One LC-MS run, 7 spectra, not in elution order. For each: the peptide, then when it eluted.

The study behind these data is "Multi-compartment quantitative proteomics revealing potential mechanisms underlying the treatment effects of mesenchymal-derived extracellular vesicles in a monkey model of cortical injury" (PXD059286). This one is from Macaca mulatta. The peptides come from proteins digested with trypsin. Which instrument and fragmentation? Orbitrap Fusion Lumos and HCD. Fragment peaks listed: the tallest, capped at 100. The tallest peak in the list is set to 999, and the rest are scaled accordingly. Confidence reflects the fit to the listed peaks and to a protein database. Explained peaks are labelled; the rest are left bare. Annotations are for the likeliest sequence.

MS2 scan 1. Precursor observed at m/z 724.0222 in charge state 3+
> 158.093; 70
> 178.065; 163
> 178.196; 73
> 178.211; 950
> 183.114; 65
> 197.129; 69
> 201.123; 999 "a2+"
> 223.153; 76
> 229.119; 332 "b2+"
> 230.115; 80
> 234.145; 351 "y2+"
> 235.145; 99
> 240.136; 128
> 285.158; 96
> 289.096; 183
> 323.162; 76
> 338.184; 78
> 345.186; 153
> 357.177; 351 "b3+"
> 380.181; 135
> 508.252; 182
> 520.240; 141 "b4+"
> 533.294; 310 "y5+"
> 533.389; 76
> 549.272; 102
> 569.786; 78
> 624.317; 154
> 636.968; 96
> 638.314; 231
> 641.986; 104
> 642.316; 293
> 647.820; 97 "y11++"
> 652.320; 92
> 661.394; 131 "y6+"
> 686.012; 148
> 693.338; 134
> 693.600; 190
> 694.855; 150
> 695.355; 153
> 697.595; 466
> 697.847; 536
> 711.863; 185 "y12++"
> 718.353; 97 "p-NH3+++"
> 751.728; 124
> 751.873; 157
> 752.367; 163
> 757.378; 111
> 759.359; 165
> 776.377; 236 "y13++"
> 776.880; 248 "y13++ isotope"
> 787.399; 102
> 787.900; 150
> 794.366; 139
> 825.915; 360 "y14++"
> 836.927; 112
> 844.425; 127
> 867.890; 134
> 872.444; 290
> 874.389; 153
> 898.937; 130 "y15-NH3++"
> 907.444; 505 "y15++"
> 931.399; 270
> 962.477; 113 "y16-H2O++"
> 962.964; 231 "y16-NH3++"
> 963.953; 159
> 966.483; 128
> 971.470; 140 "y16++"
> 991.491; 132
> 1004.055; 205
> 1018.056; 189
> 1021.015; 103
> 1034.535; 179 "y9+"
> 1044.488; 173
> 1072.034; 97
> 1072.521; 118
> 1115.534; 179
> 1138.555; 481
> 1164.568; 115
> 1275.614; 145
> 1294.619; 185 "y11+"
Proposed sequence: DLQYVEKMENQMKGLESK [99%]
tR = 92.0 min

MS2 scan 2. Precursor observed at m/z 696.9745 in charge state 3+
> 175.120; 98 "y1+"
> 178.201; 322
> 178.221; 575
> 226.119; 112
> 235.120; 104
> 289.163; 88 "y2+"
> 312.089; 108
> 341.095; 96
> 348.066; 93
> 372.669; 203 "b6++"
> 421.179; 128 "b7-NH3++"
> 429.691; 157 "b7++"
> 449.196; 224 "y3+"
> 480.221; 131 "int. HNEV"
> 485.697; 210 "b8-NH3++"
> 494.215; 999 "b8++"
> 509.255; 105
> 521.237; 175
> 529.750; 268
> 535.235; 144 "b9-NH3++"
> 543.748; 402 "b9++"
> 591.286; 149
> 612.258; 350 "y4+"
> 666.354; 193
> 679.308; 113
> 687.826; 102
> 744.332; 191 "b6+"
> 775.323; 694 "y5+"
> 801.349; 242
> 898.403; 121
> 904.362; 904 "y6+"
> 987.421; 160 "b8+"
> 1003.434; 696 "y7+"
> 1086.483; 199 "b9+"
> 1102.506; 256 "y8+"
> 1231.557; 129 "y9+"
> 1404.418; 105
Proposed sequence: KEEYGHNEVVEYYC(cam)NR [99%]
tR = 36.6 min

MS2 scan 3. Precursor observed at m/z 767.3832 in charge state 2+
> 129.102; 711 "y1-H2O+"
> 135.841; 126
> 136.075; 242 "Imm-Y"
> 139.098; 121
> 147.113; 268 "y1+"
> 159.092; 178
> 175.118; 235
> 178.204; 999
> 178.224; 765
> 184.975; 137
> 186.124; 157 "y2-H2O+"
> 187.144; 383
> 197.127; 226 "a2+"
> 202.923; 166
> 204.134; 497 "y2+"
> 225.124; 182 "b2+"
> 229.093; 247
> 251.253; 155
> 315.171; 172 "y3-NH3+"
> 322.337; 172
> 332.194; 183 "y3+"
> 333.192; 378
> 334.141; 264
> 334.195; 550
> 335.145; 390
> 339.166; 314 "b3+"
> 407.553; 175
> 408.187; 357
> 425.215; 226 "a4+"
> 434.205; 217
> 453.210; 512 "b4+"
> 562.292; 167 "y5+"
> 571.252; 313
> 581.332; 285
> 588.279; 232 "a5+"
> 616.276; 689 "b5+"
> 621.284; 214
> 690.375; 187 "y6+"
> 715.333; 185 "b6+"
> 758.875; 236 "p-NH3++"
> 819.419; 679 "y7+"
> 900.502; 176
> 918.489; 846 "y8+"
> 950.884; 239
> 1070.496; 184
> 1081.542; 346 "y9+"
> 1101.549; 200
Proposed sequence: (pyro)-QINNYVEKETQGK [99%]
tR = 55.1 min

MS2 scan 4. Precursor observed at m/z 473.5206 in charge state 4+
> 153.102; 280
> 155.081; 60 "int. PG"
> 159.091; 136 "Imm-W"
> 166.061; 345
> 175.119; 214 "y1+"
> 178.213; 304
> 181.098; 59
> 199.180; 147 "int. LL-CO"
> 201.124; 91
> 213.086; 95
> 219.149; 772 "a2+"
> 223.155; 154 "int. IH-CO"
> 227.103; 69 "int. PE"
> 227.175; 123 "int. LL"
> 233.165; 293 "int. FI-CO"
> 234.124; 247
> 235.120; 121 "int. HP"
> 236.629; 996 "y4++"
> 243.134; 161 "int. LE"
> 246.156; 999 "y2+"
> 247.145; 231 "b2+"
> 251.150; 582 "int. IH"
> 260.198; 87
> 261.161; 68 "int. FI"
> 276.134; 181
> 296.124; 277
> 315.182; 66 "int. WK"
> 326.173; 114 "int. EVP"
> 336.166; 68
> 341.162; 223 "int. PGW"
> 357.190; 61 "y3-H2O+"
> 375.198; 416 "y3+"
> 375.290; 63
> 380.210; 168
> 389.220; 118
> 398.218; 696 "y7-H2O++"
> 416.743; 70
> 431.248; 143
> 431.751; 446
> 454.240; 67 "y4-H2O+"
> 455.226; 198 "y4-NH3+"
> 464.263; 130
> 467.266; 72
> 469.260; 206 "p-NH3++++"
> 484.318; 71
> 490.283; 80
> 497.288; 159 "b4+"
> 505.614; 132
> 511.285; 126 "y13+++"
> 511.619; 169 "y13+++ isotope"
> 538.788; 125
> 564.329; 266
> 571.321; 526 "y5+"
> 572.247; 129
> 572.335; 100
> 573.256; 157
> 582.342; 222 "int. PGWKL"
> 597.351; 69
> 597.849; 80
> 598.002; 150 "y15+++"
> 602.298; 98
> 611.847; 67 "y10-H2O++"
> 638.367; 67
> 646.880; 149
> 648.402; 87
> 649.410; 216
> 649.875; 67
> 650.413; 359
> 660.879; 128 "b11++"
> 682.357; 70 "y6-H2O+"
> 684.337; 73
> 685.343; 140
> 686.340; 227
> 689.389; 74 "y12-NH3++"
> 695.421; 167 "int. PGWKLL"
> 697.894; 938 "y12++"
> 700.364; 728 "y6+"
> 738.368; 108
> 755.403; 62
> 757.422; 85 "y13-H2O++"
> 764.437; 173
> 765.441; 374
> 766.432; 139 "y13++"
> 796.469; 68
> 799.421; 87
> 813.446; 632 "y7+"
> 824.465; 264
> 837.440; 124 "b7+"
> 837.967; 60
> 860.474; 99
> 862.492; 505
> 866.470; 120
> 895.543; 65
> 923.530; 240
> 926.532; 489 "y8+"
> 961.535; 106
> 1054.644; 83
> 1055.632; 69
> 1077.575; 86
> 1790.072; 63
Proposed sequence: VFIHPGWKLLEVPEAR [99%]
tR = 98.3 min

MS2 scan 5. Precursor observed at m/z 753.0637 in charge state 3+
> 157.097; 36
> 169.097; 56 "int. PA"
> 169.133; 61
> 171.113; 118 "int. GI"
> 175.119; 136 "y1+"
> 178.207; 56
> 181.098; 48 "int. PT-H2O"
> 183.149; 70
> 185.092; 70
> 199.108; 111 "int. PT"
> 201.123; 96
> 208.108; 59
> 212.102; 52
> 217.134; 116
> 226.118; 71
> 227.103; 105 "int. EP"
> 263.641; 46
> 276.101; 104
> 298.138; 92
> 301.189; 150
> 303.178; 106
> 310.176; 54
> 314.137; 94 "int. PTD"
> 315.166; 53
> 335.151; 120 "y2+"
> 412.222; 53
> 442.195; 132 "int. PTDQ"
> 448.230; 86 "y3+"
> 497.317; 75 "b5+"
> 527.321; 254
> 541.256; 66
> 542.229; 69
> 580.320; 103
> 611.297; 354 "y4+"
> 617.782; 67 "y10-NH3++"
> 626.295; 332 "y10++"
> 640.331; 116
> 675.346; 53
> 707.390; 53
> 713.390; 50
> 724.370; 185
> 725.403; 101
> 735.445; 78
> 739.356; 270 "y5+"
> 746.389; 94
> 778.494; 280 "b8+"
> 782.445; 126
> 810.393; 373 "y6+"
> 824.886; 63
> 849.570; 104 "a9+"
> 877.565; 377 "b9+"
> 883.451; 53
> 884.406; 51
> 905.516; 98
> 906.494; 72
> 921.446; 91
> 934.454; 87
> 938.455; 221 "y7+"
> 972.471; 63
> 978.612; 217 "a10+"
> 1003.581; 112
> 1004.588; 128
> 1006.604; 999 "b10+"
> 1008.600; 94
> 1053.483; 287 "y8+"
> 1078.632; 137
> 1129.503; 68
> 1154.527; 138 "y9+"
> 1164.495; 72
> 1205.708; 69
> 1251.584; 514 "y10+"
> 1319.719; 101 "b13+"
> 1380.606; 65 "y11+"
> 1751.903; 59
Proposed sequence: GGILRLPAVEPTDQAQYLC(cam)R [99%]
tR = 99.1 min

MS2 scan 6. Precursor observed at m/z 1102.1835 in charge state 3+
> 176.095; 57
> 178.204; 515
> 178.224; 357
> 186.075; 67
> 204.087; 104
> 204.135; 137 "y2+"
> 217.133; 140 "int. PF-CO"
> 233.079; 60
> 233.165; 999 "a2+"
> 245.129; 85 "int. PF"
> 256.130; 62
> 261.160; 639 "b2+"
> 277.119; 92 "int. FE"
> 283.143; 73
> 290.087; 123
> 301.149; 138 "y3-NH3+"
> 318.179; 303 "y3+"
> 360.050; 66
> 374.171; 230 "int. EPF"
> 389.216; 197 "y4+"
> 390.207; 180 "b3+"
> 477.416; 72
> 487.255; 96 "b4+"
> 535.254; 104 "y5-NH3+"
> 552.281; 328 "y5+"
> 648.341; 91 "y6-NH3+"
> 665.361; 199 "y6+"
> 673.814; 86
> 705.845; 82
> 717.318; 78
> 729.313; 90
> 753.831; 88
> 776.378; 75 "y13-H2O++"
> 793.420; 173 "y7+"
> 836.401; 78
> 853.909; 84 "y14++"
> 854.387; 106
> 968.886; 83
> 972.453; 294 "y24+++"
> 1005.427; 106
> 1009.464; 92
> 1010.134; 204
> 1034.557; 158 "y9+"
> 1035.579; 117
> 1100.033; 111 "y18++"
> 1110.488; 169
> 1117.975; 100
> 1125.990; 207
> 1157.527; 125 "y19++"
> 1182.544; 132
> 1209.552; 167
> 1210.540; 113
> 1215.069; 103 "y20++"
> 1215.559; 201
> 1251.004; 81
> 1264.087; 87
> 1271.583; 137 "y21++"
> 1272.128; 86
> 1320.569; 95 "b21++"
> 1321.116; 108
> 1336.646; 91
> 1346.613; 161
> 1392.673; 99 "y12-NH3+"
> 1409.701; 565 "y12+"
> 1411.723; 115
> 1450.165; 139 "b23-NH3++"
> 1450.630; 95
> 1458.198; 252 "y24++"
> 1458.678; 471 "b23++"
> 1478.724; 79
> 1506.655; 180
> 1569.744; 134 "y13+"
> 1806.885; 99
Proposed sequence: FLEPFEIDDHQQVHC(cam)PYDQLQIYANGK [99%]
tR = 111.1 min

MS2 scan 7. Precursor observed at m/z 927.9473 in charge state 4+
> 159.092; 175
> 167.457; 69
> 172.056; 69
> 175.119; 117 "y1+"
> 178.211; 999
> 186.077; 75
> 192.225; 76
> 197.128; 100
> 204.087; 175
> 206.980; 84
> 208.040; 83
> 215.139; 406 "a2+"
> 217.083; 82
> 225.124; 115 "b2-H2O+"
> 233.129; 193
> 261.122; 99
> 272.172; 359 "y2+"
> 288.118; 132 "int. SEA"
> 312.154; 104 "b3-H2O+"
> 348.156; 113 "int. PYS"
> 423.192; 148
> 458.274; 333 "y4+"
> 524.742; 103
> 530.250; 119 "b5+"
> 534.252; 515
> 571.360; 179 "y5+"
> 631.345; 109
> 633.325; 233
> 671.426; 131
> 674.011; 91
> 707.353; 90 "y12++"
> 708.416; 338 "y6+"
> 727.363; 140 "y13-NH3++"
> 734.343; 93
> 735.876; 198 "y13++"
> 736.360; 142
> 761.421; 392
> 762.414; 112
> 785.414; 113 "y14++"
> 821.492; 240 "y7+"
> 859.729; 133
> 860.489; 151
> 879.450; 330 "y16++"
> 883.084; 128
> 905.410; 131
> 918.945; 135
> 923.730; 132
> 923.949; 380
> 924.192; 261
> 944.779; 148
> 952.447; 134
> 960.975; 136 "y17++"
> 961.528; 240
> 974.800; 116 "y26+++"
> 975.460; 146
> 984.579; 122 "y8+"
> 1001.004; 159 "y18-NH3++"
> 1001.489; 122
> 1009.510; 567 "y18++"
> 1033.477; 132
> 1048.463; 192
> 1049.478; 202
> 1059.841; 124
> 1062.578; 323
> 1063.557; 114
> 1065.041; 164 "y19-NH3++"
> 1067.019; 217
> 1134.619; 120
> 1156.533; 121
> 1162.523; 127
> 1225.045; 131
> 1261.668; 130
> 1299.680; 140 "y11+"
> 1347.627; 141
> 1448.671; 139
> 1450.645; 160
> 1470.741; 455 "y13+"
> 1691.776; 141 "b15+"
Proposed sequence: ELSEAEQATRTM(ox)EAQPYSTVGNSNNYLHLSVPR [99%]
tR = 82.3 min